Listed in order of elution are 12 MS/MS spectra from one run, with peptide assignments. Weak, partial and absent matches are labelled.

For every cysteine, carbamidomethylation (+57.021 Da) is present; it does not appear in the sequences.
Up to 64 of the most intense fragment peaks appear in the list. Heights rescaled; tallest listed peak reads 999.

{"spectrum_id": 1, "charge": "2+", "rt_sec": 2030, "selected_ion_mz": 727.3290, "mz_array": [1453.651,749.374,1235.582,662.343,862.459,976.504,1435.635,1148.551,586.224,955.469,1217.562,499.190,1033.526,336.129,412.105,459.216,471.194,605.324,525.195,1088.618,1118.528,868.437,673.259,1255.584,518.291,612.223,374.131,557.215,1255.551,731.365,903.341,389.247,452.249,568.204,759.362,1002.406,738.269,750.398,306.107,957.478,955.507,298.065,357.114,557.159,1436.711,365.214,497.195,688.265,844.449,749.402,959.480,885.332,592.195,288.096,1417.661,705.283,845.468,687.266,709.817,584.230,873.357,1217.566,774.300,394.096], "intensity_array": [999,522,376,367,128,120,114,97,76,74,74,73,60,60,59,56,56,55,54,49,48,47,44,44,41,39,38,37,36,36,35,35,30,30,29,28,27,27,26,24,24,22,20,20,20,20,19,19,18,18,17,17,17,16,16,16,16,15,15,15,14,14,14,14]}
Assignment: [Gln->pyro-Glu]-QSHYSSTEVSFAK - very high, 99%
Monoisotopic mass: 1452.6521 Da; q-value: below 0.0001; Protein match: Protein LEG1 homolog (LOC116066504, A0A8C9WWS1); Residues: 229-241; Observed mass: 1452.643 Da; Order not shown by the fragments: Q1-S2, F11-K13
Peak labels: [(1453.651, "parent"), (662.343, "y6-H2O"), (586.224, "b5"), (955.469, "y9"), (499.190, "b4"), (336.129, "b3"), (471.194, "a4"), (1118.528, "y10"), (868.437, "y8"), (673.259, "b6"), (1255.584, "y11"), (903.341, "b8"), (452.249, "y4"), (568.204, "b5-H2O"), (1002.406, "b9"), (365.214, "y3"), (885.332, "b8-H2O"), (774.300, "b7")]

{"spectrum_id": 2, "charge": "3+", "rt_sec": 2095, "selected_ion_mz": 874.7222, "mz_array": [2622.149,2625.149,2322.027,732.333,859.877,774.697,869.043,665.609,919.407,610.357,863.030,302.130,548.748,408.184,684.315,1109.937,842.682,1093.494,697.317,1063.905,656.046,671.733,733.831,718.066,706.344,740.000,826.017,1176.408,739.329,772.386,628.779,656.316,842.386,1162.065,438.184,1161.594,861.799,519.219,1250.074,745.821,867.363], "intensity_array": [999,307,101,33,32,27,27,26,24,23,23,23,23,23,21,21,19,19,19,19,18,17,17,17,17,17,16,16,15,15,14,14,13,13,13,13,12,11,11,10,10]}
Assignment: YHHDDKLYSPHDDTIEFTCTK - high, 90%
Monoisotopic mass: 2621.1493 Da; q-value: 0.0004; Observed mass: 2621.145 Da; Order not shown by the fragments: Y1-H2, D4-S9, D12-I15, F17-T18, C19-K21
Peak labels: [(2622.149, "parent"), (2322.027, "y19"), (732.333, "y12++"), (869.043, "parent-NH3+++"), (919.407, "b15++"), (548.748, "y9-H2O++"), (408.184, "y3"), (697.317, "b11++"), (628.779, "b10++"), (656.316, "y5"), (438.184, "b3"), (745.821, "b12-H2O++")]

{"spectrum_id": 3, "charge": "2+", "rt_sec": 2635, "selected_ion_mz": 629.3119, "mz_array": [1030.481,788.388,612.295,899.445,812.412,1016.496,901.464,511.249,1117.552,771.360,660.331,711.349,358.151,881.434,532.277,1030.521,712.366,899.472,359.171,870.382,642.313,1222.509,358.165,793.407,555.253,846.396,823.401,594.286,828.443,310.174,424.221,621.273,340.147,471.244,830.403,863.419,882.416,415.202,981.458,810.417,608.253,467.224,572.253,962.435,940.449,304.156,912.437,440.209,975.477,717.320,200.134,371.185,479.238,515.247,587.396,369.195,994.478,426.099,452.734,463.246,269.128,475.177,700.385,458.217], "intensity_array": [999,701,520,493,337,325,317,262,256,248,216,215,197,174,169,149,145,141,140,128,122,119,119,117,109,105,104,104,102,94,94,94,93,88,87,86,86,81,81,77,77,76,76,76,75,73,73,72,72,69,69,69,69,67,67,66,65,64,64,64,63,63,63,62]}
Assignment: NLMSTVTSNYK - very high, 99%
Monoisotopic mass: 1256.6071 Da; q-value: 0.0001; Protein match: Complement C4B (Chido/Rodgers blood group) (c4b, A0A8D0CMF4); Residues: 91-101; Observed mass: 1256.609 Da; Order not shown by the fragments: N1-L2, T5-V6, Y10-K11
Peak labels: [(1030.481, "y9"), (612.295, "y5"), (899.445, "y8"), (812.412, "y7"), (511.249, "y4"), (881.434, "y8-H2O"), (359.171, "b3"), (594.286, "y5-H2O"), (310.174, "y2"), (424.221, "y3"), (882.416, "y8-NH3")]

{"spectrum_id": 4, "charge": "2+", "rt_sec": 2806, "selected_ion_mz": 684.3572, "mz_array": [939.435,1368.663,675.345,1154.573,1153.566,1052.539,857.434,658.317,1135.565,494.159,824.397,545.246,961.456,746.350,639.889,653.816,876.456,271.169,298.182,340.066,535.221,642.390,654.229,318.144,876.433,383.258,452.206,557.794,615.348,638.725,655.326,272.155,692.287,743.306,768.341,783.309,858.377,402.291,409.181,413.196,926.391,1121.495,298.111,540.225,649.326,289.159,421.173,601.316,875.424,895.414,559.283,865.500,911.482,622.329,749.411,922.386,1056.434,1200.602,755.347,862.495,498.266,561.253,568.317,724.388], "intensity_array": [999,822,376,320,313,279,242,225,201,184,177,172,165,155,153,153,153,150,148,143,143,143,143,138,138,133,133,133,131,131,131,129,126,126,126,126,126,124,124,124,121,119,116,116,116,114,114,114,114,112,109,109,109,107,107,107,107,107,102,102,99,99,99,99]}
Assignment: TLTITDTGIGM[Oxidation]TK - moderate, 80%; TLTLTDTGIGM[Oxidation]TK - very low, 10%
I/L variants: identical fragment masses.
Observed mass: 1366.700 Da
Peak labels under the best match: [(939.435, "y9"), (675.345, "parent-H2O++"), (1154.573, "y11 isotope"), (1153.566, "y11"), (1052.539, "y10"), (1135.565, "y11-H2O"), (298.182, "b3-H2O"), (622.329, "y6")]

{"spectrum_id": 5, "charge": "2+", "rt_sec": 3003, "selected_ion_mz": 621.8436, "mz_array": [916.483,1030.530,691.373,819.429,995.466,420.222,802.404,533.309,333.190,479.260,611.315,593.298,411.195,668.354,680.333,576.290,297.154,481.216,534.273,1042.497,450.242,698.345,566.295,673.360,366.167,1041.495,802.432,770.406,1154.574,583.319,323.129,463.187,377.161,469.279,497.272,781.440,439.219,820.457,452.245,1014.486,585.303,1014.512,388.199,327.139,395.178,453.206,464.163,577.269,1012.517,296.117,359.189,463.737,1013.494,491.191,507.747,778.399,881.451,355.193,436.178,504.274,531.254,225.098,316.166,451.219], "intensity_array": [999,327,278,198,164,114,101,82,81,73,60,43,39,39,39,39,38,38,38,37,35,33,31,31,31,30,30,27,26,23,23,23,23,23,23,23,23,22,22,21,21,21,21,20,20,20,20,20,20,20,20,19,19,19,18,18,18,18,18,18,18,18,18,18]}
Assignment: VINPQASISWK - very high, 99%
Monoisotopic mass: 1241.6768 Da; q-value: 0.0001; Protein match: Transglutaminase-like domain-containing protein (LOC116057795, A0A8C9YM72); Residues: 620-630; Observed mass: 1241.673 Da; Order not shown by the fragments: V1-I2, A6-S7, W10-K11
Peak labels: [(916.483, "y8"), (1030.530, "y9"), (691.373, "y6"), (819.429, "y7"), (420.222, "y3"), (802.404, "y7-NH3"), (533.309, "y4"), (333.190, "y2"), (411.195, "int. NPQA"), (297.154, "int. PQA"), (673.360, "y6-H2O"), (497.272, "int. PQASI"), (1012.517, "y9-H2O"), (359.189, "int. ASIS"), (1013.494, "y9-NH3"), (316.166, "y2-NH3")]

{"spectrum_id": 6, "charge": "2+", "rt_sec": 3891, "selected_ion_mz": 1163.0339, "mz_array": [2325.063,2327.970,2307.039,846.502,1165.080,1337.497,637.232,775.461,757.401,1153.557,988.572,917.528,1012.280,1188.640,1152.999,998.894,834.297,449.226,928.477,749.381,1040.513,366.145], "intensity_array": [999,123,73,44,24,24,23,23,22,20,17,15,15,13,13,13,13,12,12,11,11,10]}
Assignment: SCM[Oxidation]EINEEGAEAAAATTVVISR - high, 90%
Monoisotopic mass: 2324.0624 Da; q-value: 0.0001; Observed mass: 2324.053 Da; Order not shown by the fragments: S1-I5, N6-A10, E11-A12, T16-R22
Peak labels: [(2325.063, "parent"), (846.502, "y8"), (1337.497, "b12"), (637.232, "b5"), (775.461, "y7"), (988.572, "y10"), (917.528, "y9"), (1188.640, "y12")]

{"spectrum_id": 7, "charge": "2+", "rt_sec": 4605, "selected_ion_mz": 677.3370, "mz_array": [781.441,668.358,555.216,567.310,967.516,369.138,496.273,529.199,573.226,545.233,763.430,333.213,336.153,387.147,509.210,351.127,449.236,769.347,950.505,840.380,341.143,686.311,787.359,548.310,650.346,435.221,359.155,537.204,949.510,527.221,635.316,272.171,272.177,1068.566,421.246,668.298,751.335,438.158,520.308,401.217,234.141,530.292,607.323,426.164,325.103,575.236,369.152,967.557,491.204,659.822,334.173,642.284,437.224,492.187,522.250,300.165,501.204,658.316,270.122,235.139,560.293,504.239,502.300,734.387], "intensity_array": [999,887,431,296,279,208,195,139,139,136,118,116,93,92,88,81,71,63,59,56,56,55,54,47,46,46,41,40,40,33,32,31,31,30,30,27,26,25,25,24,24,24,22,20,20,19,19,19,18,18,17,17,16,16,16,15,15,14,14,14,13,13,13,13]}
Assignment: [Gln->pyro-Glu]-QSSTWLTAYVSK - very high, 99%
Monoisotopic mass: 1352.6612 Da; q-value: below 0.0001; Observed mass: 1352.659 Da; Order not shown by the fragments: Q1-S3, S11-K12
Peak labels: [(781.441, "y7"), (668.358, "y6"), (555.216, "b5-H2O"), (567.310, "y5"), (967.516, "y8"), (369.138, "b4-H2O"), (496.273, "y4"), (573.226, "b5"), (545.233, "a5"), (763.430, "y7-H2O"), (333.213, "y3"), (336.153, "int. TAY"), (387.147, "b4"), (449.236, "int. LTAY"), (769.347, "b7-H2O"), (840.380, "b8-H2O"), (686.311, "b6"), (787.359, "b7"), (650.346, "y6-H2O"), (435.221, "int. TAYV"), (359.155, "a4"), (949.510, "y8-H2O"), (1068.566, "y9"), (668.298, "b6-H2O"), (401.217, "int. TWL"), (234.141, "y2"), (334.173, "int. AYV"), (658.316, "a6")]

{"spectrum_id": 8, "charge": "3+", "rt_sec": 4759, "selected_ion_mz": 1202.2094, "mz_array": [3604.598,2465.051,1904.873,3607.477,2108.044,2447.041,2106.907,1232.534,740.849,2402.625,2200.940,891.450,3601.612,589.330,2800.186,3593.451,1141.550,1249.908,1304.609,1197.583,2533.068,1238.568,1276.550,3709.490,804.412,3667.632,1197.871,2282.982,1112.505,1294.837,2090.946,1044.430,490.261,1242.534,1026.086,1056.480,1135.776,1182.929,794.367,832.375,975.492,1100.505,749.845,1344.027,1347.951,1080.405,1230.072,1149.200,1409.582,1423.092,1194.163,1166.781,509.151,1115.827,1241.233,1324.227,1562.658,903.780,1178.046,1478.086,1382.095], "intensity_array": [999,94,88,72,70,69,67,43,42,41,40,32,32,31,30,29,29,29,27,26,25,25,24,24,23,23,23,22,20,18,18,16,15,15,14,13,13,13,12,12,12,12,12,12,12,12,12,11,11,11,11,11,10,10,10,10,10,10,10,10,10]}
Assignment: YVWDISHNDGPTISDPECLTYSYSSQVDTVR - high, 90%
Monoisotopic mass: 3603.6100 Da; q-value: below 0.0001; Protein match: Coagulation factor VIII-like (f8, A0A8C9ZK44); Residues: 158-188; Observed mass: 3603.606 Da; Order not shown by the fragments: Y1-I13, S14-D15, P16-L19, S22-Y23, S25-Q26, D28-R31
Peak labels: [(3604.598, "parent"), (1904.873, "y16"), (2447.041, "b21-NH3"), (2106.907, "y18"), (1232.534, "b21++"), (740.849, "b13-H2O++"), (891.450, "y8"), (589.330, "y5"), (1141.550, "y10"), (1304.609, "y11"), (2533.068, "b22-H2O"), (804.412, "y7"), (2282.982, "b20-H2O"), (490.261, "y4"), (1100.505, "b19++"), (749.845, "b13++")]

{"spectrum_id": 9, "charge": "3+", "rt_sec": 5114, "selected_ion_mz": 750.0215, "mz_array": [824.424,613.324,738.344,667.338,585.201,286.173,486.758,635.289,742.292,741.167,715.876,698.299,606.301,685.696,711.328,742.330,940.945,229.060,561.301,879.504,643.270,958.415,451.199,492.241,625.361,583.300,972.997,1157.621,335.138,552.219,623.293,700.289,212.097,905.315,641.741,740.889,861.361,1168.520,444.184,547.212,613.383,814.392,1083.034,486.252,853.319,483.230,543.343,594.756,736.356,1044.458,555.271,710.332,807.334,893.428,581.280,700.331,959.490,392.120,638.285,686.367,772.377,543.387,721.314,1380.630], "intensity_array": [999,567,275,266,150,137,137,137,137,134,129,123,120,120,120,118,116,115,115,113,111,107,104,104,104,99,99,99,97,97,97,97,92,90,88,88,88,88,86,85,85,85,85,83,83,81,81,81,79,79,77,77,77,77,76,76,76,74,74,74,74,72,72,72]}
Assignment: IYINYCFMTAFPNPASNPK - low, 60%; none of these - low, 40%
Observed mass: 2247.043 Da
Peak labels: [(824.424, "y8"), (613.324, "y6"), (667.338, "b5"), (451.199, "int. FMTA"), (486.252, "y9++")]

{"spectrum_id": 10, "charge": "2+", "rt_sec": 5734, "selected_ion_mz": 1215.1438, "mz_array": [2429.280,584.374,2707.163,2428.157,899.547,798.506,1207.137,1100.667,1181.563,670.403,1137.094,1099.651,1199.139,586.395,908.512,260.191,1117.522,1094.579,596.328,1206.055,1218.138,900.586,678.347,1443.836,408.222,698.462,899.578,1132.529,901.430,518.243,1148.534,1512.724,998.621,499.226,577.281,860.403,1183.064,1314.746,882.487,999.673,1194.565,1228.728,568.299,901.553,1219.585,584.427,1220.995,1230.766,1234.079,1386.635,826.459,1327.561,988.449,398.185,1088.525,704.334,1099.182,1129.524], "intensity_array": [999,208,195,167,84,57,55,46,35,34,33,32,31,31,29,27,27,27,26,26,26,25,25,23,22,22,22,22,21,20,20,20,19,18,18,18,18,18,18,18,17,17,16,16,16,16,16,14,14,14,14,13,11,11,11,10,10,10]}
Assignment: GLSWSIGGDENLTTVTTLPNILK - low, 60%; none of these - low, 40%
Observed mass: 2428.273 Da
Peak labels: [(2429.280, "parent"), (584.374, "y5"), (899.547, "y8"), (798.506, "y7"), (1512.724, "b15-H2O"), (998.621, "y9")]

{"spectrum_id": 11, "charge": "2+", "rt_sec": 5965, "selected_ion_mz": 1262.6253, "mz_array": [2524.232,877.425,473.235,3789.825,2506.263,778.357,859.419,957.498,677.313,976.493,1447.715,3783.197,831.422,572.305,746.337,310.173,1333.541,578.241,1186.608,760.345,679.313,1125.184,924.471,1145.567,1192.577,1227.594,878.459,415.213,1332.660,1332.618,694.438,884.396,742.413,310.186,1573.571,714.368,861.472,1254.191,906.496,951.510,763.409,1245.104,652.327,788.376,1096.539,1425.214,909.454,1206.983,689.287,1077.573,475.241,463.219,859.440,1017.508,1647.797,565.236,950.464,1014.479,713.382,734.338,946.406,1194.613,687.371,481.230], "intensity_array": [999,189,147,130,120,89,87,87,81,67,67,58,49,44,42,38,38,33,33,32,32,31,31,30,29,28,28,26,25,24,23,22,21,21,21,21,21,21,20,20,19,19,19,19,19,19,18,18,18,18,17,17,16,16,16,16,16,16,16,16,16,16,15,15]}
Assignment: AYVDDITVVTDFLDNTGLVYYK - very high, 99%
Monoisotopic mass: 2523.2421 Da; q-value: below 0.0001; Protein match: Beta-glucuronidase (LOC116058101, A0A8C9XRS9); Residues: 245-266; Observed mass: 2523.236 Da; Order not shown by the fragments: A1-Y2, V3-I6, F12-D14, N15-T16, G17-L18, Y21-K22
Peak labels: [(2524.232, "parent"), (877.425, "b8"), (473.235, "y3"), (778.357, "b7"), (859.419, "b8-H2O"), (957.498, "y8"), (677.313, "b6"), (976.493, "b9"), (1447.715, "y12"), (572.305, "y4"), (310.173, "y2"), (760.345, "b7-H2O"), (924.471, "y16++"), (1145.567, "y20++"), (1192.577, "b11"), (415.213, "int. VVTD"), (1332.660, "y11"), (742.413, "y6"), (463.219, "int. VTDF"), (1647.797, "y14")]

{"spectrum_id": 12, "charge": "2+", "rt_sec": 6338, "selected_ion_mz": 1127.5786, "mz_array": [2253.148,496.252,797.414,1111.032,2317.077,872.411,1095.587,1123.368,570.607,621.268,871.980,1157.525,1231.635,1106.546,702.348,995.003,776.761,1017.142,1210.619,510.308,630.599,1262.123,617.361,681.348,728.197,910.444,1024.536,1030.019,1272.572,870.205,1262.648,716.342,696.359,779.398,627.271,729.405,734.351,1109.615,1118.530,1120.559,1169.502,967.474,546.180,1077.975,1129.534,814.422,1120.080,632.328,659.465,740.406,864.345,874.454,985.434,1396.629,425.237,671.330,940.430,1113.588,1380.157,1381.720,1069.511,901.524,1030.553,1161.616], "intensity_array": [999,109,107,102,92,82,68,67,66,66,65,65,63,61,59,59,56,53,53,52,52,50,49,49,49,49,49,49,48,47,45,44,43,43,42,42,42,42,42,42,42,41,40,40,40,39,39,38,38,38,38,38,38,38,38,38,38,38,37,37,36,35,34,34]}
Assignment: AFLALTEQGVEAGAVTTVSFSR - high, 90%
Monoisotopic mass: 2253.1641 Da; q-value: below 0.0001; Protein match: Serpin peptidase inhibitor, clade G (C1 inhibitor), member 1 (serping1, A0A8C9Z060); Residues: 532-553; Observed mass: 2253.143 Da; Order not shown by the fragments: A1-T6, E7-Q8, G9-V10, G13-V15, T17-V18, S19-R22
Peak labels: [(496.252, "y4"), (797.414, "y7"), (1095.587, "y11"), (617.361, "b6"), (1024.536, "y10"), (696.359, "y6"), (779.398, "y7-H2O"), (874.454, "b8"), (1030.553, "b10")]

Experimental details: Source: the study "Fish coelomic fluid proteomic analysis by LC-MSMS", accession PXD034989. The digesting enzyme was trypsin. Instrument | timsTOF Pro.